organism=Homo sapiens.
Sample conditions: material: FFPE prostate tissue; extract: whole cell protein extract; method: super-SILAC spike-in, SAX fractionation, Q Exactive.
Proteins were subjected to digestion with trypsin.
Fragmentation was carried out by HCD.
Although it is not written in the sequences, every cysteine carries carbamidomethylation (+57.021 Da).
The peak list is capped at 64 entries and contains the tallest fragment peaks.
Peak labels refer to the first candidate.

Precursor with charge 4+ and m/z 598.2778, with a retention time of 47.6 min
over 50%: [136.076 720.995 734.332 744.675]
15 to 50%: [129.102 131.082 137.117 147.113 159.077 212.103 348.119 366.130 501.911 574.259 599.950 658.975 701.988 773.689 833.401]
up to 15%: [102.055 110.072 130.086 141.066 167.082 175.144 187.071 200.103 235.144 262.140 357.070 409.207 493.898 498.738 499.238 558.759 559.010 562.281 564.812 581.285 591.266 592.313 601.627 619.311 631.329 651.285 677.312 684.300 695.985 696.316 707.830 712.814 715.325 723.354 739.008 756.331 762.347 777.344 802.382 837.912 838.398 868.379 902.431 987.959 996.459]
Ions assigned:
147.113,y1 +K
262.140,y2 +D
409.207,y3 +F
802.382,y13 2+
837.912,y14 2+ +A
601.627,y15 3+ +Q
987.959,y17 2+ +GD
658.975,y17 3+
701.988,y18 3+ +E
720.995,y19 3+ +G
744.675,y20 3+ +A
558.759,y20 4+
773.689,y21 3+ +S
159.077,b2 +AS
129.102,y1-H2O
130.086,y1-NH3
141.066,b2-H2O
212.103,b3-H2O
131.082,a2
187.071,int. GE
200.103,int. QA
102.055,imm. E
110.072,imm. H
559.010,y20 4+ iso1
Best hit: ASAGEGDQAHREQGKEQAMFDK
Assignment confidence: 0.99
Close rivals: -
Elemental formula: C97H152N32O37S; Theoretical neutral mass: 2389.0717 Da; Precursor mass error: +4.3 ppm; Bonds covered: 11 of 21; Source protein: Synemin (SYNM, O15061); Neutral mass: 2389.082 Da